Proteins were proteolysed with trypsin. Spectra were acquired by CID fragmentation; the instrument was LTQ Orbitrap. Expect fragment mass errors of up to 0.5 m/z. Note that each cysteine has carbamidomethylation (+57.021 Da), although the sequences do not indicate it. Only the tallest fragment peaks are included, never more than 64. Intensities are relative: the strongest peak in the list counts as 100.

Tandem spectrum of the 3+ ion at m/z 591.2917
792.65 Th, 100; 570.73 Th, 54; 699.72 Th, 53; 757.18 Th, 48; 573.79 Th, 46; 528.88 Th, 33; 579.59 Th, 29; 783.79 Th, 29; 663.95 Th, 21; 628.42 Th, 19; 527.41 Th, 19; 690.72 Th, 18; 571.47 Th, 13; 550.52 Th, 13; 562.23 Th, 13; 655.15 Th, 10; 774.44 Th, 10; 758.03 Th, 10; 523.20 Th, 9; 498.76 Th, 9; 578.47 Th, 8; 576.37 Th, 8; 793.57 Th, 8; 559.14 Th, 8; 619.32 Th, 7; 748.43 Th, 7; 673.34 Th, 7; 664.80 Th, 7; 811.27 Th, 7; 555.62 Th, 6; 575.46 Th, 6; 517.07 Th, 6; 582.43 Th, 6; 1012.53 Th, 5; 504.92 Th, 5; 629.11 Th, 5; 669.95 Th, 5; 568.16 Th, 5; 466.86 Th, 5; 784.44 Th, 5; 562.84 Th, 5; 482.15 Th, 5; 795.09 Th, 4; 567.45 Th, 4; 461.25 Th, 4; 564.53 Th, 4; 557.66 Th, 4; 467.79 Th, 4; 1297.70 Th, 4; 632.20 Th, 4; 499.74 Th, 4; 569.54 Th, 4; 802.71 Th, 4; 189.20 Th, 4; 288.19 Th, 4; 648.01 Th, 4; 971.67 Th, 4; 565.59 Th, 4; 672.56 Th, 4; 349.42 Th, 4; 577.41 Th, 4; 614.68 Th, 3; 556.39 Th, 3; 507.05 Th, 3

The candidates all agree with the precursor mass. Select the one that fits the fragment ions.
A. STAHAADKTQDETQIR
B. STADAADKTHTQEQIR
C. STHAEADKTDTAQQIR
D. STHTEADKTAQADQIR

B, peptide STADAADKTHTQEQIR. Compare the matched b and y ions: 7 for A, 17 for B, 7 for C and 7 for D.

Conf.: 99%
Matched peaks:
792.65 y14++
570.73 y9++
699.72 y12++
757.18 y13++
528.88 y14+++
783.79 y14-H2O++ or y14-NH3++
663.95 y11++
628.42 y10++
527.41 y4-H2O+ or b15-H2O+++
690.72 y12-H2O++ or y12-NH3++
550.52 b11++
774.44 y6+
673.34 y5+
1012.53 y8+
632.20 b7+
189.20 b2+
288.19 y2+
507.05 y8++